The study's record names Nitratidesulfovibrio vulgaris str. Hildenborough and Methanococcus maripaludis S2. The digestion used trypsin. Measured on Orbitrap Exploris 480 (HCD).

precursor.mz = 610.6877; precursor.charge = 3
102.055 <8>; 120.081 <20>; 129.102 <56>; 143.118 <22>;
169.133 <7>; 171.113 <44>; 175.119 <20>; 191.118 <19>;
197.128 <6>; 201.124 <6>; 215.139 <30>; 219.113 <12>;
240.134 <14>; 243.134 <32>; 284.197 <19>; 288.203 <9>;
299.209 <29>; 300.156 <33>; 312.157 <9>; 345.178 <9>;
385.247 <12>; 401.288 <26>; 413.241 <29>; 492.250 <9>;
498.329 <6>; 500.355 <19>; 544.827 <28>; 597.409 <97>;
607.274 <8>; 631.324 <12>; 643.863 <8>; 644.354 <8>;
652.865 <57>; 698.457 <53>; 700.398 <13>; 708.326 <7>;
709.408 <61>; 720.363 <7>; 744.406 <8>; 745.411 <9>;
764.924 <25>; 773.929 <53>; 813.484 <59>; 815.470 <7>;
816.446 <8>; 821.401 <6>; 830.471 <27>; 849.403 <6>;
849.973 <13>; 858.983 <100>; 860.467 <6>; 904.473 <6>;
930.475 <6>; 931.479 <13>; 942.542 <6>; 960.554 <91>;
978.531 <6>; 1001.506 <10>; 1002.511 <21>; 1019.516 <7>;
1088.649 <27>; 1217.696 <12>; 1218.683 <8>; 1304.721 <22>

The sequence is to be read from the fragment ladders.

The precursor has m/z 610.6877 and charge 3+, which gives a neutral mass of 1829.041 Da.

Here is the y series, read from the C-terminus and starting from water plus a proton (19.018):
y1 175.119: +156.101 = R
y2 288.203: +113.084 = L/I
y3 401.288: +113.085 = L/I
y4 500.355: +99.067 = V
y5 597.409: +97.054 = P
y6 698.457: +101.048 = T
y7 813.484: +115.027 = D
y8 960.554: +147.070 = F
y9 1088.649: +128.095 = K
y10 1217.696: +129.047 = E
y11 1304.721: +87.025 = S
The last y ion falls 525.33 short of MH+, which corresponds to an unassigned stretch

Start at 1.007 (a proton) and follow the b series from the N-terminus:
b2 171.113: +170.106 = a gap that may be A + V, or G + L/I (this step gives no order)
b3 284.197: +113.084 = L/I
b4 413.241: +129.044 = E

Between the cleavages of b 413.241 and y 1304.721, by the precursor mass: 113.09 = L/I

What the steps support is [170.106 Da]LELSEKFDTPVLLR; they leave the rest open. I and L are not distinguished.

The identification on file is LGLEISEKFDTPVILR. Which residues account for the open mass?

- LG: calculated 170.106, observed 170.106
The peptide's calculated mass is 1829.030 Da.

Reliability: 0.99
Labelled peaks: 102.055 -> E immonium; 120.081 -> F immonium; 143.118 -> a2; 169.133 -> PV-CO internal; 171.113 -> b2; 175.119 -> y1; 197.128 -> PV internal; 201.124 -> IS internal; 215.139 -> LE-CO internal; 243.134 -> LE internal; 284.197 -> b3; 288.203 -> y2; 299.209 -> y5++; 300.156 -> GLE internal; 345.178 -> SEK internal; 385.247 -> a4; 401.288 -> y3; 413.241 -> b4; 492.250 -> SEKF internal; 500.355 -> y4; 544.827 -> y9++; 597.409 -> y5; 643.863 -> y11-H2O++; 644.354 -> y11-NH3++; 652.865 -> y11++; 698.457 -> y6; 700.398 -> y12-H2O++; 709.408 -> y12++; 764.924 -> y13-H2O++; 773.929 -> y13++; 813.484 -> y7; 830.471 -> y14++; 849.973 -> y15-H2O++; 858.983 -> y15++; 942.542 -> y8-H2O; 960.554 -> y8; 1088.649 -> y9; 1217.696 -> y10; 1304.721 -> y11